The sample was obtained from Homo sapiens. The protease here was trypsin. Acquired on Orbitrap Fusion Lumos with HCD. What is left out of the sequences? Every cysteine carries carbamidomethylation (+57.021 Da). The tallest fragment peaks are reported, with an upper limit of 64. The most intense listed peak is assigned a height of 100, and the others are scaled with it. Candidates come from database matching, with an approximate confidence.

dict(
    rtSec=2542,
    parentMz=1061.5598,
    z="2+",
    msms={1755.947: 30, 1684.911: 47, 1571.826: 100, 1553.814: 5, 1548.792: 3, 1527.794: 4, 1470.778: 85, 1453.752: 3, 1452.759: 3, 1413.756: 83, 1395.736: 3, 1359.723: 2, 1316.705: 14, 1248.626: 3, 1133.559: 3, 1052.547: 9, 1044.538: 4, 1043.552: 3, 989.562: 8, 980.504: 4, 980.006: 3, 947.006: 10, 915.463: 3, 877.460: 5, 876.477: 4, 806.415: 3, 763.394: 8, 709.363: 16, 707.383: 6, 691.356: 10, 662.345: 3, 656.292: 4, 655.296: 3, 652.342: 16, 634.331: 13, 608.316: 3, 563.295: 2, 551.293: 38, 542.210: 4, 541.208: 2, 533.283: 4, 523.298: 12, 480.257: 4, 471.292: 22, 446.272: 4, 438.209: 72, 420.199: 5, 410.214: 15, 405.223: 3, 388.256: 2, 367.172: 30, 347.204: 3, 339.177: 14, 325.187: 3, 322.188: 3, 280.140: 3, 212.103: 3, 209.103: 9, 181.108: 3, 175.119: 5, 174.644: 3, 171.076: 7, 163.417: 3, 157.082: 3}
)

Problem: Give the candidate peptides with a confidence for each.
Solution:
1. ASAHAITGPPTELITSEVTAR (almost certain)

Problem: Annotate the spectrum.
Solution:
175.119: y1
181.108: internal AH-CO
209.103: internal AH
212.103: b3-H2O
280.140: internal AHA
322.188: internal HAI
339.177: a4
347.204: y3
367.172: b4
410.214: a5
420.199: b5-H2O
438.209: b5
446.272: y4
523.298: a6
533.283: b6-H2O
551.293: b6
634.331: b7-H2O
652.342: b7
662.345: y6
691.356: b8-H2O
707.383: y13 2+
709.363: b8
763.394: y7
806.415: b9
876.477: y8
947.006: y18 2+
989.562: y9
1052.547: parent-H2O 2+
1133.559: b12
1316.705: y12
1359.723: b14
1395.736: y13-H2O
1413.756: y13
1452.759: y14-H2O
1453.752: y14-NH3
1470.778: y14
1553.814: y15-H2O
1571.826: y15
1684.911: y16
1755.947: y17

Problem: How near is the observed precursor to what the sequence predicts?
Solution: The m/z calculates to 1061.5606, so the error is -0.7 ppm.